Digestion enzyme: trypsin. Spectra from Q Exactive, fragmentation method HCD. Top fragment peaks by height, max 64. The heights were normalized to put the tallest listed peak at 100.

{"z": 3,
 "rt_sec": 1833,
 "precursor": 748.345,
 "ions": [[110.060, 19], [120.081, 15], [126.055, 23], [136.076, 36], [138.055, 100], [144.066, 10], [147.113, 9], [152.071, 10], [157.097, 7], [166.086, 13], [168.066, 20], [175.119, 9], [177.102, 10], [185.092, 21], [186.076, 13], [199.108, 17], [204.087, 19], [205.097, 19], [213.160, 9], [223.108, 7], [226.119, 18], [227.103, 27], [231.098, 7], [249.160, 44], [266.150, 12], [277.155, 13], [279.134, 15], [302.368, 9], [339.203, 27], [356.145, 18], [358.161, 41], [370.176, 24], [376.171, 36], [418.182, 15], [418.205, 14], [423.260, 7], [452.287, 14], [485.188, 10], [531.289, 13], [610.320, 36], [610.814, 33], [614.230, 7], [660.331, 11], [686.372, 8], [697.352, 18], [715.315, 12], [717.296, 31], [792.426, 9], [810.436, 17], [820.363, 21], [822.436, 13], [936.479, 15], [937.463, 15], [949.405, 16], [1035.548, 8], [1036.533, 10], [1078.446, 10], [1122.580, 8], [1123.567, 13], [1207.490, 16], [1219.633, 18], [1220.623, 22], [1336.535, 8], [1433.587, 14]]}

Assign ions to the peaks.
{"y1": 175.119, "y3": 418.205, "y4": 531.289, "y4^2": 266.150, "y5": 660.331, "y6": 820.363, "y7": 949.405, "y8": 1078.446, "y9": 1207.490, "y10": 1336.535, "y11": 1433.587, "y11^2": 717.296, "b2": 231.098, "b6": 697.352, "b7": 810.436, "b9": 1036.533, "b7-H2O": 792.426, "internal PQL": 339.203, "internal PEE": 356.145, "internal PQLI": 452.287, "internal PEEE": 485.188, "internal PEEEE": 614.230}

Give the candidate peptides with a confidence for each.
1. TEQPQLIPEEEEC(+57.02)ELNER - 0.99

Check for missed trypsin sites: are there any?
There are none.

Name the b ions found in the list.
b2, b6, b7 and b9.